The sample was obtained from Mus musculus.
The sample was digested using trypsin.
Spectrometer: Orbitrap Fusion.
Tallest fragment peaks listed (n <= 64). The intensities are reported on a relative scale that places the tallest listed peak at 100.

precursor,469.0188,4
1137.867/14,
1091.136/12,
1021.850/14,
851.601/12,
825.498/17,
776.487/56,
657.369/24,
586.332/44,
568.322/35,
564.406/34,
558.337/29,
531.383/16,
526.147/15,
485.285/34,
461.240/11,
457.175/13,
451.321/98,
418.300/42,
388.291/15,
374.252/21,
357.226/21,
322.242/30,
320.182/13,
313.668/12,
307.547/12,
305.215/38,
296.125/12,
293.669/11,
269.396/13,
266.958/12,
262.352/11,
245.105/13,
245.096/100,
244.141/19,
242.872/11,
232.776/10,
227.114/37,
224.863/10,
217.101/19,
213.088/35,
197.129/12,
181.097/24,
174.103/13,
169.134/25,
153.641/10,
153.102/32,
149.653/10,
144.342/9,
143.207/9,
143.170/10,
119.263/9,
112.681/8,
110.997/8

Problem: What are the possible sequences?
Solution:
- SRLQTAPVPM(ox)PDLK(tmtpro)	98%

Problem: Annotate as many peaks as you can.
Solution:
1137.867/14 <?>,
1091.136/12 <?>,
1021.850/14 <?>,
851.601/12 <?>,
825.498/17 <?>,
776.487/56 <y4+>,
657.369/24 <b6+>,
586.332/44 <b5+>,
568.322/35 <b5-H2O+>,
564.406/34 <y2+>,
558.337/29 <a5+>,
531.383/16 <?>,
526.147/15 <?>,
485.285/34 <b4+>,
461.240/11 <?>,
457.175/13 <internal PM(ox)PD>,
451.321/98 <y1+>,
418.300/42 <?>,
388.291/15 <?>,
374.252/21 <?>,
357.226/21 <b3+>,
322.242/30 <?>,
320.182/13 <b6-H2O++>,
313.668/12 <?>,
307.547/12 <?>,
305.215/38 <whole tag>,
296.125/12 <?>,
293.669/11 <b5++>,
269.396/13 <?>,
266.958/12 <?>,
262.352/11 <?>,
245.105/13 <?>,
245.096/100 <?>,
244.141/19 <b2+>,
242.872/11 <?>,
232.776/10 <?>,
227.114/37 <b2-NH3+>,
224.863/10 <?>,
217.101/19 <?>,
213.088/35 <?>,
197.129/12 <?>,
181.097/24 <?>,
174.103/13 <?>,
169.134/25 <?>,
153.641/10 <?>,
153.102/32 <?>,
149.653/10 <?>,
144.342/9 <?>,
143.207/9 <?>,
143.170/10 <?>,
119.263/9 <?>,
112.681/8 <?>,
110.997/8 <?>